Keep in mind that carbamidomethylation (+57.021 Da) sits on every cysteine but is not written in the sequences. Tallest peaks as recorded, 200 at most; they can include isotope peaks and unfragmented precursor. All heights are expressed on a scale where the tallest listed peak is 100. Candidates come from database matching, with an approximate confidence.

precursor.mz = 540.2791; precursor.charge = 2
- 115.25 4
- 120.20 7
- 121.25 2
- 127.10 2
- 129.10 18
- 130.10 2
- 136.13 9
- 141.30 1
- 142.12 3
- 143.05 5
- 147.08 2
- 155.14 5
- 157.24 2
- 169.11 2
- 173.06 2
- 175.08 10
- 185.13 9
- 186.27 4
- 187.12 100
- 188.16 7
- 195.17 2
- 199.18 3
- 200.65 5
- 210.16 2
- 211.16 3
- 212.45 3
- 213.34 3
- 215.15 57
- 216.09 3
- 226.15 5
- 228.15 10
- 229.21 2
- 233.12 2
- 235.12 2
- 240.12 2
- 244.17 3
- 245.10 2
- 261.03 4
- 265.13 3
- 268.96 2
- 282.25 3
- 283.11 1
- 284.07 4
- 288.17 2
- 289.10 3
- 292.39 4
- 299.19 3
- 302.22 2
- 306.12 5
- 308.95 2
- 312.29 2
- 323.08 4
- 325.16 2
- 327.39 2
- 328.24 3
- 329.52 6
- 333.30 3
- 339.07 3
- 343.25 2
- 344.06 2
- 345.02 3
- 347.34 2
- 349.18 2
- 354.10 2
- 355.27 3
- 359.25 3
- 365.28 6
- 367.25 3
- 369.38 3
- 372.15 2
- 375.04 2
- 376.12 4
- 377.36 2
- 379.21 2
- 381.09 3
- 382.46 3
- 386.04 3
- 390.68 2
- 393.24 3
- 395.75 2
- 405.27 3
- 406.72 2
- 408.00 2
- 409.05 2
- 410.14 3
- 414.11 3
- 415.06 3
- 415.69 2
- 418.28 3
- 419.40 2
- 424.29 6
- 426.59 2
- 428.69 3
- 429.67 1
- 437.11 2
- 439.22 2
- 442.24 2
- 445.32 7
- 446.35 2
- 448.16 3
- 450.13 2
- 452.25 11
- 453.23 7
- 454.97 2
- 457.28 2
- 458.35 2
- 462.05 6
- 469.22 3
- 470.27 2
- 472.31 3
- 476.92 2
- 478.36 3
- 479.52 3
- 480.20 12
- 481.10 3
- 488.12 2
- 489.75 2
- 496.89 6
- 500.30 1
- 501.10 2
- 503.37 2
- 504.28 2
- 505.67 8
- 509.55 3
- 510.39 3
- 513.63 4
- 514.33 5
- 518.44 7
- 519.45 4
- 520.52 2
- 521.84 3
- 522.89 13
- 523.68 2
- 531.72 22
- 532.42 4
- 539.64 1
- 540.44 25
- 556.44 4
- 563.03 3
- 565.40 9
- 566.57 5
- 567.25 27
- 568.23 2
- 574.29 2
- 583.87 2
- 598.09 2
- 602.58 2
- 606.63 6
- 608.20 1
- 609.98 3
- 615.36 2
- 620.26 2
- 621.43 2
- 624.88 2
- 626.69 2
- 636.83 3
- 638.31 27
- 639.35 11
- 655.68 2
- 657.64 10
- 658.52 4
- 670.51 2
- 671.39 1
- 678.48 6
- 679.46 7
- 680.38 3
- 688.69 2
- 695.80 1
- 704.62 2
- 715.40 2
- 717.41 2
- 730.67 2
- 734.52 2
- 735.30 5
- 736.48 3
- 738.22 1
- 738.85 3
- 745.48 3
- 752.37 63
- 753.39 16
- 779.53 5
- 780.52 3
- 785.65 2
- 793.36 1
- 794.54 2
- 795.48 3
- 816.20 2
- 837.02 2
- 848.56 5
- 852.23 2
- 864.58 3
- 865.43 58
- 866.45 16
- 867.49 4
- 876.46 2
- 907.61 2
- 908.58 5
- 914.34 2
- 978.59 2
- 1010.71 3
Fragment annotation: y1 at 175.08 | y2 at 306.12 | y3 at 393.24 | y4 at 480.20 | y5 at 567.25 | y6 at 638.31 | y7 at 752.37 | y8 at 865.43 | b2 at 215.15 | b3 at 328.24 | y2-NH3 at 289.10 | y7-NH3 at 735.30 | b4-H2O at 424.29 | a2 at 187.12 | y4 isotope at 481.10 | y5 isotope at 568.23 | y6 isotope at 639.35 | y7-NH3 isotope at 736.48 | y7 isotope at 753.39 | y8 isotope at 866.45
Potential peptides:
1. TIINASSSMR (near certain)
Elemental formula: C43H78N14O16S
Calculated monoisotopic mass: 1078.5441 Da
Bond coverage: 8 of 9
Precursor neutral mass: 1078.544 Da

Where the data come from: Material from Methylorubrum extorquens PA1 was analysed. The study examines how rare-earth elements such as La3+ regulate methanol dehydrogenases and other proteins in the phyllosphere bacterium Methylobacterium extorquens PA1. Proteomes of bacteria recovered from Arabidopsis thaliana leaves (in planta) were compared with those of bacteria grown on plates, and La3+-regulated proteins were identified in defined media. Experimental condition: strain: PA1; material: bacterial cells. Protease: trypsin. Spectra were acquired by HCD fragmentation; the instrument was Orbitrap Fusion. MS2 resolution: low (0.5 m/z tolerance).